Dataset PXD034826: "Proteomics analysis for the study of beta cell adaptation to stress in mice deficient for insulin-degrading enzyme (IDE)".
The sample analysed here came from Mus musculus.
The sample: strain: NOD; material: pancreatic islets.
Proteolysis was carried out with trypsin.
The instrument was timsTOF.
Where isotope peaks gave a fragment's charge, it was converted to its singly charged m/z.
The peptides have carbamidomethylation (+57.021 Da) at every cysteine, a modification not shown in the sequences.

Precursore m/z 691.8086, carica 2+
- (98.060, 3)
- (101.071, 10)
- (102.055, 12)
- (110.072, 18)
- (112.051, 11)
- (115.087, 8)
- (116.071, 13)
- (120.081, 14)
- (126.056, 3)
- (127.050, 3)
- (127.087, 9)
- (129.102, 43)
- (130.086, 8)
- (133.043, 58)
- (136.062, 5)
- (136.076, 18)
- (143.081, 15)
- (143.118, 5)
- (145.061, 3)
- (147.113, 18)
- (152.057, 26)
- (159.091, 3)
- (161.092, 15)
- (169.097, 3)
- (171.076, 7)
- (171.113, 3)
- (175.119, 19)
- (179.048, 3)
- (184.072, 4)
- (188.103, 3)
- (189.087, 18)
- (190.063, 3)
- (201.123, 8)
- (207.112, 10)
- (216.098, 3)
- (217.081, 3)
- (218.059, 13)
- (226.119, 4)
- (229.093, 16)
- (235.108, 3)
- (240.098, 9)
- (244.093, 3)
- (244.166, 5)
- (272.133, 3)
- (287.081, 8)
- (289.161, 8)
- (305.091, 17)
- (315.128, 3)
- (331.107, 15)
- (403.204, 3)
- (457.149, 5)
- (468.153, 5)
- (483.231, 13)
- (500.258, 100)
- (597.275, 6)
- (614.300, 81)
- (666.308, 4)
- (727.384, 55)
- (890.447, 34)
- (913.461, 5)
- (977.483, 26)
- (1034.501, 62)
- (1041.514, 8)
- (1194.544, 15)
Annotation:
y1: 175.119
y2: 289.161
y3: 403.204
y4: 500.258
y5: 614.300
y6: 727.384
y7: 890.447
y8: 977.483
y9: 1034.501
b2: 189.087
y2-NH3: 272.133
y4-NH3: 483.231
y5-NH3: 597.275
b2-H2O: 171.076
b3-H2O: 331.107
a2: 161.092
internal GS-H2O: 127.050
internal GS: 145.061
internal CG-CO: 190.063
internal CG: 218.059
internal NN: 229.093
internal CGS-H2O: 287.081
internal CGS: 305.091
internal CGSY: 468.153
imm C(cam): 133.043
imm Y: 136.076
Peptide: STCGSYLNPNNR
Confidence in the match: confident, 99%
Formula: C55H87N19O21S
Calculated monoisotopic mass: 1381.6045 Da
Cleavages seen: 10 of 11
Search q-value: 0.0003
Precursor neutral mass: 1381.603 Da
Cleavage: one end was not made by the enzyme